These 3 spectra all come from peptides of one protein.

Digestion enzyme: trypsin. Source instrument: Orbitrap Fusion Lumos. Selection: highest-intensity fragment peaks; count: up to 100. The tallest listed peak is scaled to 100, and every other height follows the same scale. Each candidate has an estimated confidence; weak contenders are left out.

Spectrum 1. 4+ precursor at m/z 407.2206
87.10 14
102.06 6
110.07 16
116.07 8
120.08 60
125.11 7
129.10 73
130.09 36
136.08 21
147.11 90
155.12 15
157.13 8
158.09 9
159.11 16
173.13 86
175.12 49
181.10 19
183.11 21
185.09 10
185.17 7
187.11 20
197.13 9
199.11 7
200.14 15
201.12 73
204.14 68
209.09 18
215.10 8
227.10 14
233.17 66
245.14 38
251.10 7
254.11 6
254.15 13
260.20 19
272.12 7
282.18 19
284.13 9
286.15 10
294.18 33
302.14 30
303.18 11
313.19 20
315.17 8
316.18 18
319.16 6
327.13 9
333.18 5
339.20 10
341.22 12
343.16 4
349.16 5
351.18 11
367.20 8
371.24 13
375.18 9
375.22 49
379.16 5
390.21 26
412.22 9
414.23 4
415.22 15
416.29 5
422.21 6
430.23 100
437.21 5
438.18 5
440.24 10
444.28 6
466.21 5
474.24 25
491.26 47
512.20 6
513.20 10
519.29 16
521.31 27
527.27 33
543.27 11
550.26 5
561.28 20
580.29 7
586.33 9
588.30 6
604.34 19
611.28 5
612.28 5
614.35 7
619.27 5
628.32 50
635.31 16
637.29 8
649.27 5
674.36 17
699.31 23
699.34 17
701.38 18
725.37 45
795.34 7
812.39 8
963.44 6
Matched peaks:
* 175.12 = y1
* 303.18 = y2
* 440.24 = y3
* 527.27 = y4
* 628.32 = y5
* 725.37 = y6
* 812.39 = y7
* 414.23 = b4
* 588.30 = b6
* 701.38 = b7
* 158.09 = y1-NH3
* 286.15 = y2-NH3
* 611.28 = y5-NH3
* 199.11 = b4-NH3^2
* 110.07 = immonium H
Likeliest peptide: STKPSSLLSPTSHQR [99%]

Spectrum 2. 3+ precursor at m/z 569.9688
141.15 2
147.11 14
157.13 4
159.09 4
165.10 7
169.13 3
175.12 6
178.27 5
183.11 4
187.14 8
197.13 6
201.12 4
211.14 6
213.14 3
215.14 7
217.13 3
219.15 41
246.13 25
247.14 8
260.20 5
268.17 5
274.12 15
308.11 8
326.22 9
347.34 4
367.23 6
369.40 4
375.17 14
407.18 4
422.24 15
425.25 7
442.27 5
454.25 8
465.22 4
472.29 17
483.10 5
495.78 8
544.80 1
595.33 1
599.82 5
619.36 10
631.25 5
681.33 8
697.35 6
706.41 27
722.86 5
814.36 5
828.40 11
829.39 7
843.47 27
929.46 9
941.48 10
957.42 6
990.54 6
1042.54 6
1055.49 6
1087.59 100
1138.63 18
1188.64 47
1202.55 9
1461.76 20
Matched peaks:
* 147.11 = y1
* 260.20 = y2
* 706.41 = y6
* 843.47 = y7
* 422.24 = y7^2
* 990.54 = y8
* 495.78 = y8^2
* 1087.59 = y9
* 1188.64 = y10
* 1461.76 = y12
* 247.14 = b2
* 407.18 = b3
* 722.86 = y12-NH3^2
* 219.15 = a2
* 187.14 = int. LT-CO
* 197.13 = int. LT-H2O
* 215.14 = int. LT
* 246.13 = int. C[Carbamidomethyl]L-CO
* 274.12 = int. C[Carbamidomethyl]L
* 308.11 = int. FC[Carbamidomethyl]
* 375.17 = int. C[Carbamidomethyl]LT
* 681.33 = int. PFHGLE
Likeliest peptide: VFC[Carbamidomethyl]LTPFHGLEFIK [99%]

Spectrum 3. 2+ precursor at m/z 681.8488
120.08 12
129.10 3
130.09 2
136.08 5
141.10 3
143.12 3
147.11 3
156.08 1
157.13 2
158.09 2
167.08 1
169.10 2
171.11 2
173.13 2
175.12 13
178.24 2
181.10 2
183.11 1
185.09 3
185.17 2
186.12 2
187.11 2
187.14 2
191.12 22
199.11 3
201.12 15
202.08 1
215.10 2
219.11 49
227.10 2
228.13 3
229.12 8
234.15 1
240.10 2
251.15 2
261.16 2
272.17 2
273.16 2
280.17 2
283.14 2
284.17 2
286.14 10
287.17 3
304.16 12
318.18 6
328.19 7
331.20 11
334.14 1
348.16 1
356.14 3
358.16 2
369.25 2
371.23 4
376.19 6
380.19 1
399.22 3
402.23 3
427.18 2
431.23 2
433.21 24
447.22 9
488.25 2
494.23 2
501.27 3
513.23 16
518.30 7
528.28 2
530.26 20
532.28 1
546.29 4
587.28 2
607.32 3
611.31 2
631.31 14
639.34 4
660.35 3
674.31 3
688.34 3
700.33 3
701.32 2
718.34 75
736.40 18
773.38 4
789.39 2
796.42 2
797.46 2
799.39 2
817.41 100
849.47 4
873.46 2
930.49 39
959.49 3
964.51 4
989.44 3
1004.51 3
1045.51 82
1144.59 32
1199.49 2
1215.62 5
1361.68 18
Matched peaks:
* 175.12 = y1
* 304.16 = y2
* 530.26 = y4
* 631.31 = y5
* 718.34 = y6
* 817.41 = y7
* 1045.51 = y9
* 1144.59 = y10
* 1215.62 = y11
* 219.11 = b2
* 318.18 = b3
* 433.21 = b4
* 546.29 = b5
* 930.49 = b9
* 158.09 = y1-NH3
* 513.23 = y4-NH3
* 700.33 = y6-H2O
* 799.39 = y7-H2O
* 528.28 = b5-H2O
* 191.12 = a2
* 518.30 = a5
* 143.12 = int. AV-CO
* 169.10 = int. VS-H2O
* 171.11 = int. AV
* 181.10 = int. TP-H2O
* 187.11 = int. VS
* 199.11 = int. TP
* 215.10 = int. VD
* 227.10 = int. PE
* 286.14 = int. AVD
* 328.19 = int. VDI
* 356.14 = int. PEE
* 399.22 = int. AVDI
Likeliest peptide: FAVDIVSTPEER [99%]
Another precursor seems to contribute: DLEMNVSELPSK, charge 2, m/z 681.33; its peaks: y1 147.11, b2 229.12, y2 234.15, y3 331.20, b3 358.16, y6 660.35, y9 1004.51

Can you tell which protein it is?
MPN domain-containing protein (g.22232, A0A1B6G315, Cuerna arida).

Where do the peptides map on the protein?
FAVDIVSTPEER (8-19), STKPSSLLSPTSHQR (217-231), VFCLTPFHGLEFIK (356-369).

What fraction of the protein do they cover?
Covered: 41 of 407 residues = 10%.